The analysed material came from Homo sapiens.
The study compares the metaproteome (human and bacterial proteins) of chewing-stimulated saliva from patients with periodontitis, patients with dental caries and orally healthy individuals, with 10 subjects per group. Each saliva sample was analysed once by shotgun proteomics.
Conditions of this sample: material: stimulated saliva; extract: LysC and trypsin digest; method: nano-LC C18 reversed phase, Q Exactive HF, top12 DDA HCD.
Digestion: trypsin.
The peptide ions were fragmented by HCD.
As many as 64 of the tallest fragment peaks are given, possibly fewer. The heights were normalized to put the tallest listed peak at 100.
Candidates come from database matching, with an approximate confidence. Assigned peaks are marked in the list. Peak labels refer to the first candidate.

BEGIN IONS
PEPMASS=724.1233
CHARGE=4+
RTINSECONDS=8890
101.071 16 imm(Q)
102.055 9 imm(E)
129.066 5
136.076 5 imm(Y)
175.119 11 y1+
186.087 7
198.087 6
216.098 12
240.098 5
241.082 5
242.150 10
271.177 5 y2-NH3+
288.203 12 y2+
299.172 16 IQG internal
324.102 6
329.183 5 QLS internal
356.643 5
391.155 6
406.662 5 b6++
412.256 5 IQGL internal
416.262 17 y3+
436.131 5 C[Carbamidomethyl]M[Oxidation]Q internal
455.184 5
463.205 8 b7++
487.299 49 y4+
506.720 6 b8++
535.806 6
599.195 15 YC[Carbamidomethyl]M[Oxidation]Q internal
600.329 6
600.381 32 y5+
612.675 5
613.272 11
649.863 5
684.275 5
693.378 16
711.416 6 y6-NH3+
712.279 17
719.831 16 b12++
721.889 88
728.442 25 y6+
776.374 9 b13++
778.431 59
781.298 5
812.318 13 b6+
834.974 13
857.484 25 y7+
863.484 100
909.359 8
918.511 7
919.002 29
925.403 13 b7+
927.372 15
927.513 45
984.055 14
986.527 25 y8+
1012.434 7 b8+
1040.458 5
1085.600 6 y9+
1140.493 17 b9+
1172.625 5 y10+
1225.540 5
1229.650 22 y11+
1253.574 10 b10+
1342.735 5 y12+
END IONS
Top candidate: GRYC[Carbamidomethyl]M[Oxidation]QLSQIQGLIGSVEEQLAQLR
Probability correct: 99%
Calculated mass: 2892.4586 Da
Matched intensity: 44%
Species: Homo sapiens
Order not shown by the fragments: G1-Q6, Q11-G12